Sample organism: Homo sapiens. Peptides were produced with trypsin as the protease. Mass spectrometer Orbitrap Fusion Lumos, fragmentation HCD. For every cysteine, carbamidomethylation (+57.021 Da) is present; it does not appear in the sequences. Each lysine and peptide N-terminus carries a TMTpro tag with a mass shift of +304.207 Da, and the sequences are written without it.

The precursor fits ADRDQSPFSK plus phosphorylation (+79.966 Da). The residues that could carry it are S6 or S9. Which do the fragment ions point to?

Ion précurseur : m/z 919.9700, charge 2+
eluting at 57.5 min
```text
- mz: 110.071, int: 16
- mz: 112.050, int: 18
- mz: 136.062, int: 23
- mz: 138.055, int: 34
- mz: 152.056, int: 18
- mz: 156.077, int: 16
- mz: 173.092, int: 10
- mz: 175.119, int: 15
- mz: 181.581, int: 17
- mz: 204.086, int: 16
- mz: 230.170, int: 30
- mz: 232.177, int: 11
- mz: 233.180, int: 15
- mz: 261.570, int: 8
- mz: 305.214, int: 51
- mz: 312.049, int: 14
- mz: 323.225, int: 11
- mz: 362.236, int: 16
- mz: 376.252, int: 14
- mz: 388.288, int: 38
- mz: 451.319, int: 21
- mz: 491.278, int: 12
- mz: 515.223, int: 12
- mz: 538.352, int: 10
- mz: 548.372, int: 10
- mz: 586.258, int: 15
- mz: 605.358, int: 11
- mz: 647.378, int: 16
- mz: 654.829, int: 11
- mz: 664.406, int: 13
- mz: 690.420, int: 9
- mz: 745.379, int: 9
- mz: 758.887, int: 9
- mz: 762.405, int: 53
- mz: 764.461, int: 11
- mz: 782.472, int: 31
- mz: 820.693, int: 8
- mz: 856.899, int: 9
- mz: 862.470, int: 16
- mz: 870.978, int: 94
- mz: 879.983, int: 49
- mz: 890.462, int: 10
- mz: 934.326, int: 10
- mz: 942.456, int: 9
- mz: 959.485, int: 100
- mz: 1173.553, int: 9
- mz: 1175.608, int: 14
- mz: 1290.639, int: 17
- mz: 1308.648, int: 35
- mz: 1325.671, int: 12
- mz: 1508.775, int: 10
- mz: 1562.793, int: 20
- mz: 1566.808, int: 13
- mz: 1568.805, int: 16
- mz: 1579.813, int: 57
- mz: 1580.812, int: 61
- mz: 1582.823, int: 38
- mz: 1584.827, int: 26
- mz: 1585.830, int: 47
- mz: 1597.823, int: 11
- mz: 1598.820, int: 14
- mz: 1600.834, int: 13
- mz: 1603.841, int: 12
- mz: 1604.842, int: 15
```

Assigned site S6: ADRDQS[Phospho]PFSK. When tested against y2+ at 538.352 and y4+ at 782.472, the placement at S6 holds and the placement at S9 does not.

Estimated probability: 99%
Ions assigned: 305.214 cleaved tag, 376.252 b1+, 451.319 y1+, 491.278 b2+, 515.223 int DRDQ, 538.352 y2+, 647.378 b3+, 745.379 b4-NH3+, 762.405 b4+, 764.461 y4-H2O+, 782.472 y4+, 862.470 a5+, 870.978 precursor-H3PO4++, 890.462 b5+, 959.485 b6-H3PO4+, 1290.639 b9-H3PO4+